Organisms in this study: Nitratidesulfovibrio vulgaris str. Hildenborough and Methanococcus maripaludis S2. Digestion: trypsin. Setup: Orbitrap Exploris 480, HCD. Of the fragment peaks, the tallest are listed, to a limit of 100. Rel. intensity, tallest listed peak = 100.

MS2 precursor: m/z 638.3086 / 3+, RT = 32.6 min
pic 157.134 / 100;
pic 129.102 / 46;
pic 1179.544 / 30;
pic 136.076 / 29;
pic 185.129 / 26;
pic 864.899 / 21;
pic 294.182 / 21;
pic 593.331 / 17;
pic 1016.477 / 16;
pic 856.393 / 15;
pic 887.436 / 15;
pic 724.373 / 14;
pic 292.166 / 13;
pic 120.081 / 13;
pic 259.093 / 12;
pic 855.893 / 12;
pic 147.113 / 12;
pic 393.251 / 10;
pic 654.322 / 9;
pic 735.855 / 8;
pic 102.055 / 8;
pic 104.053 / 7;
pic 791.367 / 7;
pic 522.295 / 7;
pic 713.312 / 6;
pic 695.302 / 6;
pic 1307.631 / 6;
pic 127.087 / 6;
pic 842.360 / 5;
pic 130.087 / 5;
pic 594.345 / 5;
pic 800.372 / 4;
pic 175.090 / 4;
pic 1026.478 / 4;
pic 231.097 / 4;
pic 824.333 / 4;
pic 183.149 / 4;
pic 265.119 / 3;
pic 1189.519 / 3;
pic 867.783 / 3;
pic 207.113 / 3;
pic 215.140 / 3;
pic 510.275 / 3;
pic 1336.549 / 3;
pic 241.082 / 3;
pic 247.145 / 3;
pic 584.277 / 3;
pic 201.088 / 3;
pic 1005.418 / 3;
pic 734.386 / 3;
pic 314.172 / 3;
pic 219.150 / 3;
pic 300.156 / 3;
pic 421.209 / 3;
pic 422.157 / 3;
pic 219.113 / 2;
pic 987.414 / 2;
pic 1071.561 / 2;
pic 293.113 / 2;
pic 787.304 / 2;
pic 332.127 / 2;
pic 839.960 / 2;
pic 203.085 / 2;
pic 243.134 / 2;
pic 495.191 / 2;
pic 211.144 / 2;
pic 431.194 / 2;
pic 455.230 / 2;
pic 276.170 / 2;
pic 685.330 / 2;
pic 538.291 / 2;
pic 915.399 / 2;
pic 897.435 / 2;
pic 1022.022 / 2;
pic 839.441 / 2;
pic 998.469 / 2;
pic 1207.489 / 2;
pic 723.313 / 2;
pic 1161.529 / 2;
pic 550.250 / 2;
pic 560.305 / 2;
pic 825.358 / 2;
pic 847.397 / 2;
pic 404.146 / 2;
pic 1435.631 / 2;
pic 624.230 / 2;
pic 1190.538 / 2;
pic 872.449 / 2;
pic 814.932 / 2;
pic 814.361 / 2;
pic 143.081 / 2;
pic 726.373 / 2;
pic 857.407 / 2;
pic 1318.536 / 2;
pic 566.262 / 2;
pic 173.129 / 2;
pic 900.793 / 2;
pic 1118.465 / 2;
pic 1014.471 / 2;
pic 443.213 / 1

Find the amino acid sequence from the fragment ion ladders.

The precursor ion (m/z 638.3086, charge 3+) has a neutral mass of 1911.904 Da.

Take water plus a proton (19.018) as the start and read the y series from the C-terminus:
y1 147.113: +128.095 = K
y2 294.182: +147.069 = F
y3 393.251: +99.069 = V
y4 522.295: +129.044 = E
y5 593.331: +71.036 = A
y6 724.373: +131.042 = M
y7 887.436: +163.063 = Y
y8 1016.477: +129.041 = E
y9 1179.544: +163.067 = Y
y10 1307.631: +128.087 = K
Difference between MH+ and the last y ion: 605.28 = a gap of unknown composition

With a proton (1.007) as the starting point, the b ladder from the N-terminus reads:
b2 185.129: +184.122 = possibly A + L/I (order not shown)
b3 314.172: +129.043 = E
b4 443.213: +129.041 = E
b? 897.435: +454.222 = a gap of unknown composition
b? 1026.478: +129.043 = E

The complement of y 1307.631 lies 163.07 from b 443.213: Y

Reading, N- to C-terminus: <gap 184.122>EEYKYEYMAEVFK (unresolved stretches are given as masses).

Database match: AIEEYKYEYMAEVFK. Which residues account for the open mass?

The gap of 184.122 is AI, calculated 184.121.
The peptide's calculated mass is 1911.896 Da.

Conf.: 0.99
Peak identities: Imm-E (102.055) | Imm-M (104.053) | Imm-F (120.081) | y1-H2O (129.102) | y1-NH3 (130.087) | Imm-Y (136.076) | y1 (147.113) | a2 (157.134) | internal MA-CO (175.090) | b2 (185.129) | internal AE (201.088) | internal MA (203.085) | internal IE-CO (215.140) | internal VF-CO (219.150) | internal EE-CO (231.097) | internal EE-H2O (241.082) | internal IE (243.134) | internal VF (247.145) | internal EE (259.093) | internal EY-CO (265.119) | y2-H2O (276.170) | internal YK (292.166) | internal EY (293.113) | y2 (294.182) | internal AEV (300.156) | b3 (314.172) | internal MAE (332.127) | y3 (393.251) | internal EEY-H2O (404.146) | internal EYK (421.209) | internal EEY (422.157) | internal MAEV (431.194) | b4 (443.213) | internal YKY (455.230) | internal EYMA (495.191) | y4 (522.295) | internal EEYK (550.250) | internal EYKY (584.277) | y5 (593.331) | y10^2 (654.322) | y6 (724.373) | y11^2 (735.855) | y12-H2O^2 (791.367) | y12^2 (800.372) | y13-H2O^2 (855.893) | y13-NH3^2 (856.393) | y13^2 (864.899) | y7 (887.436) | b7 (897.435) | y8-H2O (998.469) | y8 (1016.477) | b8 (1026.478) | y9-H2O (1161.529) | y9 (1179.544) | y10 (1307.631)